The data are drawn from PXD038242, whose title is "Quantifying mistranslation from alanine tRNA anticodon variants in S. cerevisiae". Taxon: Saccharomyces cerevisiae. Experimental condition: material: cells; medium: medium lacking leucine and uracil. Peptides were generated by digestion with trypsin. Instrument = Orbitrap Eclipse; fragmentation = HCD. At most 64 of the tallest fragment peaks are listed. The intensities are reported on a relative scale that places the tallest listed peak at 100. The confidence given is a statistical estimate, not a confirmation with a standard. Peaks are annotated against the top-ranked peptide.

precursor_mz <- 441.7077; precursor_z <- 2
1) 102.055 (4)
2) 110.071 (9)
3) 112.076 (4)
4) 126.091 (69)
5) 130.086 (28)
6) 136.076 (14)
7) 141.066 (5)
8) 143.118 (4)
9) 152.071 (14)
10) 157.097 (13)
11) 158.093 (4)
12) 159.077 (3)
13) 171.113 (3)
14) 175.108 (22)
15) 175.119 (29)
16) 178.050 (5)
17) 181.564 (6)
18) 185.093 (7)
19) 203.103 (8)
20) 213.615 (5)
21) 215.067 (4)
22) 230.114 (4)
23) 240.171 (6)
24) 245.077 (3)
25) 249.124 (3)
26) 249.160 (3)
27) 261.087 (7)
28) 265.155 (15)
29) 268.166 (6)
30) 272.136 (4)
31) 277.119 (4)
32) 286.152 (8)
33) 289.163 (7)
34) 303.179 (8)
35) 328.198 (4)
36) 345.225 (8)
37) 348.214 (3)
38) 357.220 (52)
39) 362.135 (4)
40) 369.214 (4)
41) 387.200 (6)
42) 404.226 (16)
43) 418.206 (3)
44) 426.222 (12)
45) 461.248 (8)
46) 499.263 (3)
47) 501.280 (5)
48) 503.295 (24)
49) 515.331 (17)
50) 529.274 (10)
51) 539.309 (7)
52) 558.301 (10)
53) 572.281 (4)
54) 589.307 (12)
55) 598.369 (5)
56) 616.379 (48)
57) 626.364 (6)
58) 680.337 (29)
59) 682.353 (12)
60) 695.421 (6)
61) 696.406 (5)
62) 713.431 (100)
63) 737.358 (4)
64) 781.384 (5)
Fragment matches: y1 (175.119), y2 (289.163), y3 (426.222), y4 (539.309), b2 (215.067), y1-NH3 (158.093), y2-NH3 (272.136), E immonium (102.055), H immonium (110.071)
Top candidate: (+42.01)-GDELHNR
Posterior probability: 90%
Close rivals: none found
Elemental formula: C35H55N13O14 | Calculated monoisotopic mass: 881.3991 Da | Mass error: +1.9 ppm | Intensity explained: 10% | Backbone bonds with an ion: 5 of 6 | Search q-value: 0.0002 | Neutral mass: 881.401 Da